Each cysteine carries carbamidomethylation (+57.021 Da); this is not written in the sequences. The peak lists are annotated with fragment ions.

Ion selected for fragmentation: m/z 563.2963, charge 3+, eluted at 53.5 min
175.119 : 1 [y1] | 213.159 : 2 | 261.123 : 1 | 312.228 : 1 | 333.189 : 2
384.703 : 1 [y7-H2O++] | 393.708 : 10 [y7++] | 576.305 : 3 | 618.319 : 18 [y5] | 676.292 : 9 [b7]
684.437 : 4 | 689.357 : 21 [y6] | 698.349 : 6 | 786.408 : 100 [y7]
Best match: AAAFEGELIPASQIDR
Match probability: 0.90
Modifications: none
Elemental formula: C74H118N20O25
Mass error: +5.5 ppm
Intensity explained: 89%
Bond coverage: 5 of 15
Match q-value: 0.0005

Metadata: Digestion: trypsin. The instrument used was Q Exactive.